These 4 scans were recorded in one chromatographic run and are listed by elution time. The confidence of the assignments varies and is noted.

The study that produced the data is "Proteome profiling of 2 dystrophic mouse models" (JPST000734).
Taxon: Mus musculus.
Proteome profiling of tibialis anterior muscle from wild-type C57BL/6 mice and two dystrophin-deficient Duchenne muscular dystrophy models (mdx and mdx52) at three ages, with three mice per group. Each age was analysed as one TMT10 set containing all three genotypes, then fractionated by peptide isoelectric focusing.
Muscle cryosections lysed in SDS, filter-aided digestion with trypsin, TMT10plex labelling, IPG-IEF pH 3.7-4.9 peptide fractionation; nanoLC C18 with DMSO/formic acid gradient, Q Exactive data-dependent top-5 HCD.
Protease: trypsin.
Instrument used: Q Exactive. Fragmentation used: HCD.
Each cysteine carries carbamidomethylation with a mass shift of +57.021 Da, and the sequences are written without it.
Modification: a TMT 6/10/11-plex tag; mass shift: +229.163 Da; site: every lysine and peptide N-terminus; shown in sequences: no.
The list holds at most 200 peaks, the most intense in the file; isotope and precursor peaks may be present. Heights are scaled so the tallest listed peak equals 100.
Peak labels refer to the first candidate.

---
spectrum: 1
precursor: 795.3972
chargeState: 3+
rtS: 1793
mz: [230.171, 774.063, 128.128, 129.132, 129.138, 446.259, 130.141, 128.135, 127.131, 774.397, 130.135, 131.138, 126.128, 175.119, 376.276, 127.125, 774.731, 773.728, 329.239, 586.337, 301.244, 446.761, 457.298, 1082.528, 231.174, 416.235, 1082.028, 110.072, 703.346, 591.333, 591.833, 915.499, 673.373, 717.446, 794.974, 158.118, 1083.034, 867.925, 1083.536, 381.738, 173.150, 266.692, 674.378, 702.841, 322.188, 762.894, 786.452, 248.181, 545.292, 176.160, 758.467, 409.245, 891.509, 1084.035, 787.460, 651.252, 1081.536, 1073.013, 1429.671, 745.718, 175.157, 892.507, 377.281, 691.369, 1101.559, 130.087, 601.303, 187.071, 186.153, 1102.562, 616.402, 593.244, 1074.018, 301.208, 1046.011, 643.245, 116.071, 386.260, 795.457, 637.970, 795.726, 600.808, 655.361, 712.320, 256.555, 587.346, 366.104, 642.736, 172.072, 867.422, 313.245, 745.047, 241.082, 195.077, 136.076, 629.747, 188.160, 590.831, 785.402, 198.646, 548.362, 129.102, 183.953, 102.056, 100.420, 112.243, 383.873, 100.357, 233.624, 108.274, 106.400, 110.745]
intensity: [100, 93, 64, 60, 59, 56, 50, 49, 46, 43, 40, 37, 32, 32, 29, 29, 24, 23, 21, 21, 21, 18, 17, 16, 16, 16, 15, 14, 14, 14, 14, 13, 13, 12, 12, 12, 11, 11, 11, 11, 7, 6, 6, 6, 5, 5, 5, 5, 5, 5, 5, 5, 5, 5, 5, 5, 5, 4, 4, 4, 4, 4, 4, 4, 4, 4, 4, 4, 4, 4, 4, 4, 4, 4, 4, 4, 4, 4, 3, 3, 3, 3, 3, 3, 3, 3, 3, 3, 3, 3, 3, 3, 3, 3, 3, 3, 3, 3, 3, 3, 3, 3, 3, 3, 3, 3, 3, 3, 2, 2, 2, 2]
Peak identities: 175.119 [y1 +R]; 266.692 [y2++ +K]; 381.738 [y4++ +ET]; 891.509 [y5 +E]; 446.259 [y5++]; 329.239 [b1 +V]; 457.298 [b2 +Q]; 586.337 [b3 +E]; 673.373 [b4 +S]; 786.452 [b5 +L]; 915.499 [b6 +E]; 1101.559 [b8 +GE]; 616.402 [y3-NH3]; 655.361 [b4-H2O]; 301.244 [a1]; 758.467 [a5]; 773.728 [p-CH4SO+++]; 102.056 [immonium E]; 230.171 [whole tag]; 126.128 [tag reporter]; 127.125 [tag reporter]; 127.131 [tag reporter]; 128.128 [tag reporter]; 128.135 [tag reporter]; 129.132 [tag reporter]; 129.138 [tag reporter]; 130.135 [tag reporter]; 130.141 [tag reporter]; 131.138 [tag reporter]; 231.174 [whole tag isotope]; 446.761 [y5++ isotope]; 587.346 [b3 isotope]; 674.378 [b4 isotope]; 774.063 [p-CH4SO+++ isotope]; 774.397 [p-CH4SO+++ 2nd isotope]; 774.731 [p-CH4SO+++ 3rd isotope]; 787.460 [b5 isotope]; 892.507 [y5 isotope]; 1102.562 [b8 isotope]
Call: VQESLEGEEM(+15.99)DEETKR as its M+1 isotope 0.99
Modified residues: oxidation on M10
Calculated mass: 2382.1626 Da

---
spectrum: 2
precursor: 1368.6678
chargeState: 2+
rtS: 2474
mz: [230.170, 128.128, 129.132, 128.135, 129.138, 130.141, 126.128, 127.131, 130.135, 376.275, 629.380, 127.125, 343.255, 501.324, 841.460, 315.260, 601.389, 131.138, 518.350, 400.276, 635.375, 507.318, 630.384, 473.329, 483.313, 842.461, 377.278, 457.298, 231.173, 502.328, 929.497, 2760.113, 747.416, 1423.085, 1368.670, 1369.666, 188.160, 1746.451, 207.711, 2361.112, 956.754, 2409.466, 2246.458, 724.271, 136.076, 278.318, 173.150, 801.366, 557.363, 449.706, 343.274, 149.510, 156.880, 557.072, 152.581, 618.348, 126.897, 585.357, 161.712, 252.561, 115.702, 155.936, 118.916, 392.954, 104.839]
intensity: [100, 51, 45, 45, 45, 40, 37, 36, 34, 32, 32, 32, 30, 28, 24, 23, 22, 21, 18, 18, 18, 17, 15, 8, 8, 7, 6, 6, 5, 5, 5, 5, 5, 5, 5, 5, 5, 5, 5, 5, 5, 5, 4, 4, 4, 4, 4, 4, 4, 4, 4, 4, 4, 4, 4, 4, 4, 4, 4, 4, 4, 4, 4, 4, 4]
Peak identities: 376.275 [y1 +K]; 507.318 [y2 +M]; 635.375 [y3 +Q]; 343.255 [b1 +L]; 400.276 [b2 +G]; 501.324 [b3 +T]; 629.380 [b4 +Q]; 841.460 [b6 +PD]; 618.348 [y3-NH3]; 483.313 [b3-H2O]; 315.260 [a1]; 473.329 [a3]; 601.389 [a4]; 136.076 [immonium Y]; 230.170 [whole tag]; 126.128 [tag reporter]; 127.125 [tag reporter]; 127.131 [tag reporter]; 128.128 [tag reporter]; 128.135 [tag reporter]; 129.132 [tag reporter]; 129.138 [tag reporter]; 130.135 [tag reporter]; 130.141 [tag reporter]; 131.138 [tag reporter]; 231.173 [whole tag isotope]; 377.278 [y1 isotope]; 502.328 [b3 isotope]; 630.384 [b4 isotope]; 842.461 [b6 isotope]
Call: LGTQPDSASSTYQENYEQMK as its M+1 isotope 0.90
Modified residues: only the fixed ones
Calculated mass: 2734.3162 Da

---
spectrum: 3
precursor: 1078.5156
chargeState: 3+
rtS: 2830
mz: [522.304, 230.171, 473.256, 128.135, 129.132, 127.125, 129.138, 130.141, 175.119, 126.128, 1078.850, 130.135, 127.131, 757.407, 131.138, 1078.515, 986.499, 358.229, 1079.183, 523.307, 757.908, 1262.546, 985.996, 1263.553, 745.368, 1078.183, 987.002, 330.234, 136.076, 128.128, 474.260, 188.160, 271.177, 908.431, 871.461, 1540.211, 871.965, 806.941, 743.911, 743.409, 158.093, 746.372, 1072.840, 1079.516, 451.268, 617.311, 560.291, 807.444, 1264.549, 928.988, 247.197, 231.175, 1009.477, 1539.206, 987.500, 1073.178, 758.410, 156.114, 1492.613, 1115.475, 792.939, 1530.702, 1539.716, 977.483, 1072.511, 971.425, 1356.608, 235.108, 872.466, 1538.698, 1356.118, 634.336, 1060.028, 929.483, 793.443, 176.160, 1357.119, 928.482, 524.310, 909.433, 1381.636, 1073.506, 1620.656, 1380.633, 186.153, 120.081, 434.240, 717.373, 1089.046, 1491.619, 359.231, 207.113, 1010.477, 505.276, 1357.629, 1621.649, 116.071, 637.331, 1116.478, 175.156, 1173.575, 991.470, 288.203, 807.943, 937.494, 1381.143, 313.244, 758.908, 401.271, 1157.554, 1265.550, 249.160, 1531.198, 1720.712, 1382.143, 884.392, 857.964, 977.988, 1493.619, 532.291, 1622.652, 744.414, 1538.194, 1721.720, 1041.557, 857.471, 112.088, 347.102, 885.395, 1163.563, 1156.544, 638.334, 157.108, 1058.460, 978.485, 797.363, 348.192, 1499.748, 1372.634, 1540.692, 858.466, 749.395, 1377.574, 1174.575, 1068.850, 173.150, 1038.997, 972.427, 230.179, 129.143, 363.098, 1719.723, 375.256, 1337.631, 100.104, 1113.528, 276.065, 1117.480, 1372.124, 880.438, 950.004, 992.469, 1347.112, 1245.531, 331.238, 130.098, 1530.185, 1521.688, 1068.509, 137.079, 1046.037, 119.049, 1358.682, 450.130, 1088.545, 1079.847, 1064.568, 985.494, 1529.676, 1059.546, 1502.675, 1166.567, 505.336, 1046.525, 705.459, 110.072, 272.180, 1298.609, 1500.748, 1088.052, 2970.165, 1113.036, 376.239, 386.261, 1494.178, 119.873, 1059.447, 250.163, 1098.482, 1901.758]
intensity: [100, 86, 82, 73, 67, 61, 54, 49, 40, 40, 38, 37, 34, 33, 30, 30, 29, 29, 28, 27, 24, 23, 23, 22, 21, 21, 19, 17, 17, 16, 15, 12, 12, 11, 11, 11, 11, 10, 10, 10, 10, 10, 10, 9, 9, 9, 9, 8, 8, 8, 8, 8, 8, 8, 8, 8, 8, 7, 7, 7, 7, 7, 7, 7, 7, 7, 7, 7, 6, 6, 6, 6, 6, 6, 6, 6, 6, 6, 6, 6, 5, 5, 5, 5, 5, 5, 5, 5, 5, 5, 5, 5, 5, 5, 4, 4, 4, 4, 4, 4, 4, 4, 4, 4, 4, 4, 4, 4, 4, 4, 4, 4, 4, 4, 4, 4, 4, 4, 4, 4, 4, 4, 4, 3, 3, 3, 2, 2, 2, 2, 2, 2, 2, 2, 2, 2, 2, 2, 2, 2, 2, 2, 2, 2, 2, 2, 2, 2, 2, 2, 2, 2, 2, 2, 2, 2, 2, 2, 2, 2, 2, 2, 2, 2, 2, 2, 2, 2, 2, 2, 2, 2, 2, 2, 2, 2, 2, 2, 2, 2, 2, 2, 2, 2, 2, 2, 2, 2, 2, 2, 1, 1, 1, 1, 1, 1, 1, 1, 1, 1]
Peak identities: 175.119 [y1 +R]; 288.203 [y2 +L]; 451.268 [y3 +Y]; 522.304 [y4 +A]; 637.331 [y5 +D]; 797.363 [y6 +C]; 884.392 [y7 +S]; 971.425 [y8 +S]; 1058.460 [y9 +S]; 1115.475 [y10 +G]; 1262.546 [y11 +F]; 1377.574 [y12 +D]; 1491.619 [y13 +N]; 1620.656 [y14 +E]; 1719.723 [y15 +V]; 1038.997 [y16++ +K]; 1380.633 [y22++]; 358.229 [b1 +Q]; 473.256 [b2 +D]; 560.291 [b3 +S]; 617.311 [b4 +G]; 745.368 [b5 +Q]; 908.431 [b6 +Y]; 1009.477 [b7 +T]; 1156.544 [b8 +F]; 757.407 [b9++ +K]; 806.941 [b10++ +V]; 871.461 [b11++ +E]; 928.482 [b12++ +N]; 985.996 [b13++ +D]; 1088.052 [b15++ +FG]; 1298.609 [b19++]; 1356.118 [b20++ +D]; 157.108 [y1-H2O]; 158.093 [y1-NH3]; 271.177 [y2-NH3]; 434.240 [y3-NH3]; 505.276 [y4-NH3]; 1245.531 [y11-NH3]; 1372.124 [y22-NH3++]; 991.470 [b7-H2O]; 977.483 [b13-NH3++]; 1166.567 [b17-NH3++]; 1347.112 [b20-H2O++]; 330.234 [a1]; 532.291 [a3]; 717.373 [a5]; 880.438 [a6]; 1072.511 [p-NH3+++]; 1078.183 [p+++]; 207.113 [int. AY-CO]; 235.108 [int. AY]; 276.065 [int. CD]; 347.102 [int. CDA]; 348.192 [int. AYL]; 363.098 [int. SCD]; 450.130 [int. SSCD]; 505.336 [int. FK]; 112.088 [immonium R-NH3]; 120.081 [immonium F]; 136.076 [immonium Y]; 230.171 [whole tag]; 126.128 [tag reporter]; 127.125 [tag reporter]; 127.131 [tag reporter]; 128.128 [tag reporter]; 128.135 [tag reporter]; 129.132 [tag reporter]; 129.138 [tag reporter]; 129.143 [tag reporter]; 130.135 [tag reporter]; 130.141 [tag reporter]; 131.138 [tag reporter]; 137.079 [immonium Y isotope]; 231.175 [whole tag isotope]; 272.180 [y2-NH3 isotope]; 331.238 [a1 isotope]; 359.231 [b1 isotope]; 474.260 [b2 isotope]; 523.307 [y4 isotope]; 524.310 [y4 2nd isotope]; 638.334 [y5 isotope]; 746.372 [b5 isotope]; 757.908 [b9++ isotope]; 758.410 [b9++ 2nd isotope]; 758.908 [b9++ 3rd isotope]; 807.444 [b10++ isotope]; 807.943 [b10++ 2nd isotope]; 871.965 [b11++ isotope]; 872.466 [b11++ 2nd isotope]; 885.395 [y7 isotope]; 909.433 [b6 isotope]; 928.988 [b12++ isotope]; 929.483 [b12++ 2nd isotope]; 972.427 [y8 isotope]; 977.988 [b13-NH3++ isotope]; 978.485 [b13-NH3++ 2nd isotope]; 986.499 [b13++ isotope]; 987.002 [b13++ 2nd isotope]; 987.500 [b13++ 3rd isotope]; 992.469 [b7-H2O isotope]; 1010.477 [b7 isotope]; 1072.840 [p-NH3+++ isotope]; 1073.178 [p-NH3+++ 2nd isotope]; 1073.506 [p-NH3+++ 3rd isotope]; 1078.515 [p+++ isotope]; 1078.850 [p+++ 2nd isotope]; 1079.183 [p+++ 3rd isotope]; 1088.545 [b15++ isotope]; 1116.478 [y10 isotope]; 1117.480 [y10 2nd isotope]; 1157.554 [b8 isotope]; 1263.553 [y11 isotope]; 1264.549 [y11 2nd isotope]; 1265.550 [y11 3rd isotope]; 1356.608 [b20++ isotope]; 1357.119 [b20++ 2nd isotope]; 1357.629 [b20++ 3rd isotope]; 1372.634 [y22-NH3++ isotope]; 1381.143 [y22++ isotope]; 1381.636 [y22++ 2nd isotope]; 1382.143 [y22++ 3rd isotope]; 1492.613 [y13 isotope]; 1493.619 [y13 2nd isotope]; 1621.649 [y14 isotope]; 1622.652 [y14 2nd isotope]; 1720.712 [y15 isotope]; 1721.720 [y15 2nd isotope]
Call: QDSGQYTFKVENDFGSSSCDAYLR as its M+1 isotope 0.99
Modified residues: only the fixed ones
Calculated mass: 3231.5185 Da

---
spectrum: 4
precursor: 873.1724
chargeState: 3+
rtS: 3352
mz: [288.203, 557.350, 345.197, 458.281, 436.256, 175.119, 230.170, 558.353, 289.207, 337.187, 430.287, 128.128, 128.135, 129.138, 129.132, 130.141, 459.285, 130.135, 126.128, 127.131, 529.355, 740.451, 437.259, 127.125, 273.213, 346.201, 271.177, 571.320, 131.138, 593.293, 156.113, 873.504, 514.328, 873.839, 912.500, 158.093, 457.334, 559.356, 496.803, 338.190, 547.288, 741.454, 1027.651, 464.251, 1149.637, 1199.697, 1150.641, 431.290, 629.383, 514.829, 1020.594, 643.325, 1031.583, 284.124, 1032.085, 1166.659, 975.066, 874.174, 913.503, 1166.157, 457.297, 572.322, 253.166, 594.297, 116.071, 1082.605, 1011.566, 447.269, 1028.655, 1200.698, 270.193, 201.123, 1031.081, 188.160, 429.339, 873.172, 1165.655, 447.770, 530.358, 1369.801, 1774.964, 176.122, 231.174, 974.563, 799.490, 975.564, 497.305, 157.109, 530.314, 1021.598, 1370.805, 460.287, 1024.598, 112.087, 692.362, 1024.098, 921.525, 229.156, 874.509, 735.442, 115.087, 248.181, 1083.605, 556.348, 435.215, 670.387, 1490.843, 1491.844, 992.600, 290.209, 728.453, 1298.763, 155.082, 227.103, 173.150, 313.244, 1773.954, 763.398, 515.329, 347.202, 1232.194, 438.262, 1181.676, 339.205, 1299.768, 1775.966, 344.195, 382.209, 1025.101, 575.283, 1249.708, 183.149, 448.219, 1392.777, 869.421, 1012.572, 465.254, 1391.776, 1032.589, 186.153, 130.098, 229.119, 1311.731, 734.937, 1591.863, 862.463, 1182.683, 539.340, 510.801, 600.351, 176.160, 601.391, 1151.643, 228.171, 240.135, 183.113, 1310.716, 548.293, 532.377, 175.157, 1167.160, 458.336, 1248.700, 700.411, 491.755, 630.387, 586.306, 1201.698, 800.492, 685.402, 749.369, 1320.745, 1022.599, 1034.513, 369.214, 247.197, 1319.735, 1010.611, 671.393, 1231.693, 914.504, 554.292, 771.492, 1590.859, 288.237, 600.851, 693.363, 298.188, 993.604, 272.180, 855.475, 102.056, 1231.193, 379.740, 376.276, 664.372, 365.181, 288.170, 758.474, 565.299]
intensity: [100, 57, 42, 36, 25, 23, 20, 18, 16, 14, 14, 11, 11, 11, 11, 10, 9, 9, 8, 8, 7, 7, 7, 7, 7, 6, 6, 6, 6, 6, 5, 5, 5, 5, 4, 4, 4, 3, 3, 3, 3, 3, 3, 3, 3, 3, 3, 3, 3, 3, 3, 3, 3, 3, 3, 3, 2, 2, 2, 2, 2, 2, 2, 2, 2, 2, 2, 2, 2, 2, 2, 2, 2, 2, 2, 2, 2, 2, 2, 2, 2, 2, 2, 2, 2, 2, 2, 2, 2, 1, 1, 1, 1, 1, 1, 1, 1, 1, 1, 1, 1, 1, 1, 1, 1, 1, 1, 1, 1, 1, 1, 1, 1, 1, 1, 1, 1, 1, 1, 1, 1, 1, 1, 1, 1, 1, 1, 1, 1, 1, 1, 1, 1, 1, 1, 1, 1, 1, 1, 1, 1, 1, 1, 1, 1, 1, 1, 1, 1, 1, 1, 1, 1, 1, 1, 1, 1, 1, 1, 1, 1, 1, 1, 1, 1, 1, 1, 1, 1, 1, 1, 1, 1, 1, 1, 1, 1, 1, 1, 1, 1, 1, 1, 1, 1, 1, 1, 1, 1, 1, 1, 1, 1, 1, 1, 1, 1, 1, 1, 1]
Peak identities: 175.119 [y1 +R]; 288.203 [y2 +I]; 571.320 [y5 +PAD]; 670.387 [y6 +V]; 1027.651 [y7 +K]; 514.328 [y7++]; 1199.697 [y9 +GD]; 600.351 [y9++]; 1298.763 [y10 +V]; 1369.801 [y11 +A]; 685.402 [y11++]; 734.937 [y12++ +V]; 1031.081 [y18++]; 345.197 [b1 +D]; 458.281 [b2 +I]; 557.350 [b3 +V]; 921.525 [b7]; 1020.594 [b8 +V]; 1149.637 [b9 +E]; 1248.700 [b10 +V]; 1319.735 [b11 +A]; 1590.859 [b14 +VGD]; 974.563 [b15++ +K]; 1024.098 [b16++ +V]; 1165.655 [b19++ +PAD]; 157.109 [y1-H2O]; 158.093 [y1-NH3]; 270.193 [y2-H2O]; 271.177 [y2-NH3]; 554.292 [y5-NH3]; 1010.611 [y7-NH3]; 1181.676 [y9-H2O]; 539.340 [b3-H2O]; 430.287 [a2]; 529.355 [a3]; 992.600 [a8]; 873.172 [p+++]; 155.082 [int. PG]; 201.123 [int. VE-CO]; 229.119 [int. VE]; 284.124 [int. PAD]; 365.181 [int. PGD(-18.01)I]; 429.339 [int. KV-CO]; 457.334 [int. KV]; 464.251 [int. PGD(-18.01)IV]; 530.314 [int. GDK]; 593.293 [int. PGD(-18.01)IVE]; 629.383 [int. VGDK]; 102.056 [immonium E]; 112.087 [immonium R-NH3]; 230.170 [whole tag]; 126.128 [tag reporter]; 127.125 [tag reporter]; 127.131 [tag reporter]; 128.128 [tag reporter]; 128.135 [tag reporter]; 129.132 [tag reporter]; 129.138 [tag reporter]; 130.135 [tag reporter]; 130.141 [tag reporter]; 131.138 [tag reporter]; 176.122 [y1 isotope]; 231.174 [whole tag isotope]; 272.180 [y2-NH3 isotope]; 289.207 [y2 isotope]; 290.209 [y2 2nd isotope]; 346.201 [b1 isotope]; 347.202 [b1 2nd isotope]; 431.290 [a2 isotope]; 458.336 [int. KV isotope]; 459.285 [b2 isotope]; 460.287 [b2 2nd isotope]; 465.254 [int. PGD(-18.01)IV isotope]; 514.829 [y7++ isotope]; 515.329 [y7++ 2nd isotope]; 530.358 [a3 isotope]; 558.353 [b3 isotope]; 559.356 [b3 2nd isotope]; 572.322 [y5 isotope]; 594.297 [int. PGD(-18.01)IVE isotope]; 600.851 [y9++ isotope]; 630.387 [int. VGDK isotope]; 671.393 [y6 isotope]; 735.442 [y12++ isotope]; 873.504 [p+++ isotope]; 873.839 [p+++ 2nd isotope]; 874.174 [p+++ 3rd isotope]; 975.066 [b15++ isotope]; 975.564 [b15++ 2nd isotope]; 993.604 [a8 isotope]; 1021.598 [b8 isotope]; 1022.599 [b8 2nd isotope]; 1024.598 [b16++ isotope]; 1025.101 [b16++ 2nd isotope]; 1028.655 [y7 isotope]; 1031.583 [y18++ isotope]; 1032.085 [y18++ 2nd isotope]; 1032.589 [y18++ 3rd isotope]; 1150.641 [b9 isotope]; 1151.643 [b9 2nd isotope]; 1166.157 [b19++ isotope]; 1166.659 [b19++ 2nd isotope]; 1167.160 [b19++ 3rd isotope]; 1182.683 [y9-H2O isotope]; 1200.698 [y9 isotope]; 1201.698 [y9 2nd isotope]; 1249.708 [b10 isotope]; 1299.768 [y10 isotope]; 1320.745 [b11 isotope]; 1370.805 [y11 isotope]; 1591.863 [b14 isotope]
Call: DIVPGD(-18.01)IVEVAVGDKVPADIR 0.60; DIVPGD(-18.01)IVEVAVGDKVPADLR 0.25
I/L variants: identical fragment masses.